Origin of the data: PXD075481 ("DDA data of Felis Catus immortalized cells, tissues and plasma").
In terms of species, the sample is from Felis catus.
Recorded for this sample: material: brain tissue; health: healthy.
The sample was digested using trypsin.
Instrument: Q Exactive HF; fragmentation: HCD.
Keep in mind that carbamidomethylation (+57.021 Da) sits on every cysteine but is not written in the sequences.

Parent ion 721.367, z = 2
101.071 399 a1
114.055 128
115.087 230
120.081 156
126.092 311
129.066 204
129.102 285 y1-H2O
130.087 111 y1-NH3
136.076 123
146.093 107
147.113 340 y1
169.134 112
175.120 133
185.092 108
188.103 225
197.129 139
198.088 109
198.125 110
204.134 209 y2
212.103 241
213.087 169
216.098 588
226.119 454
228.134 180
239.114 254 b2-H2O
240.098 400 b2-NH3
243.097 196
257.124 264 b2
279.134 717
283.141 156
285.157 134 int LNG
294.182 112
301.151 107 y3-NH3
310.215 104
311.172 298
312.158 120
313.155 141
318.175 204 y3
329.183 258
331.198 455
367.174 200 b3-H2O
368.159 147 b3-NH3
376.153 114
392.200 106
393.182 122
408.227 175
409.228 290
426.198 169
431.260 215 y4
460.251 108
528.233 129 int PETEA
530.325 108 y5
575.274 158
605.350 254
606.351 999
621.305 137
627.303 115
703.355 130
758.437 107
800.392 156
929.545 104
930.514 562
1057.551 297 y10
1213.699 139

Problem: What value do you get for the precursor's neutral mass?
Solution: Multiplying (m/z − 1.00728) by 2 gives a neutral mass of 1440.719 Da.

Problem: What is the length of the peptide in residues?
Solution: Residue count: 13.

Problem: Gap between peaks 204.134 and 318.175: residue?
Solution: Gap 114.041: asparagine (N), residue mass 114.043.

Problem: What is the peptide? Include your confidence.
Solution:
* QQQPETEAVLNGK (confidence 0.99)

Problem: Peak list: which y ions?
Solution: y1, y2, y3, y4, y5 and y10.

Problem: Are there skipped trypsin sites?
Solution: Count: 0.

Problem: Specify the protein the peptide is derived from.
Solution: Methylosome subunit pICln (CLNS1A, A0ABI8AGU2), residues 18 to 30.